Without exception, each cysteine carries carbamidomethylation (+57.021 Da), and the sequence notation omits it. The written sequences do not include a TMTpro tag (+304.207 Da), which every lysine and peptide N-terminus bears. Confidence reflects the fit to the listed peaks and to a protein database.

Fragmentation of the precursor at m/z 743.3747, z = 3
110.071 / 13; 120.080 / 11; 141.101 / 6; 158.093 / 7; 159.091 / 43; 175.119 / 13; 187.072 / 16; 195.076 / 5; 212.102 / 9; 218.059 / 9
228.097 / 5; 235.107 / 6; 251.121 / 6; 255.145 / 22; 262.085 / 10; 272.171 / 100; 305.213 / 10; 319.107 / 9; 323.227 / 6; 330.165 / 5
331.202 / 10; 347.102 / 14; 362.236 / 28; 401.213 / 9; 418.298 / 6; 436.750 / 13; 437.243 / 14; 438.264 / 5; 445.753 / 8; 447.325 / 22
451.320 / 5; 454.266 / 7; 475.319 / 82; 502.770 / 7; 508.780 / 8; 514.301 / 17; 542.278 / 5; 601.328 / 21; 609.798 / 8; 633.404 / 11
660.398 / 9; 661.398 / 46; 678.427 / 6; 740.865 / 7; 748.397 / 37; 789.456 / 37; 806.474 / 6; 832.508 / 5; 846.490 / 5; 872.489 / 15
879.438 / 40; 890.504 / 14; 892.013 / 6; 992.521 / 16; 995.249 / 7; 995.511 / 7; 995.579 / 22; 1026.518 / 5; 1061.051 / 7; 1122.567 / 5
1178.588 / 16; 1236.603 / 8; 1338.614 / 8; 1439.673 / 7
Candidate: GLWQTCGELMFSLEPR
Assignment confidence: 99%
PTMs: only the fixed ones; Formula: C93[13C]7H155N23[15N]2O28S2; Calculated mass: 2227.1090 Da; Error: -3.0 ppm; Cleavages seen: 14 of 15; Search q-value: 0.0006; Protein match: Dipeptidyl peptidase 3 (DPP3, Q9NY33); Observed mass: 2227.102 Da; Residues whose order the peaks leave open: G7-E8
Peak assignments: y1 175.119; y2 272.171; y3 401.213; y4 514.301; y5 601.328; y6 748.397; y7 879.438; y8 992.521; y10 1178.588; y11 1338.614; y12 1439.673; b1 362.236; b2 475.319; b3 661.398; b4 789.456; b5 890.504; b8 1236.603; y1-NH3 158.093; y2-NH3 255.145; b5-H2O 872.489; a2 447.325; a3 633.404; internal GE 187.072; internal CG 218.059; internal FS 235.107; internal TC 262.085; internal TCG 319.107; internal SLE 330.165; internal CGE 347.102; imm. F 120.080; imm. W 159.091; tag ion 305.213

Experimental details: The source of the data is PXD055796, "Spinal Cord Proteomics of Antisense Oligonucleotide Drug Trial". Sampled organism(s): Homo sapiens. Experimental condition: run type: fraction series; material: spinal cord tissue; extract: high-pH reversed-phase peptide fraction; fraction: 06. The peptides come from proteins digested with trypsin. How were the spectra acquired? On Orbitrap Astral, using HCD.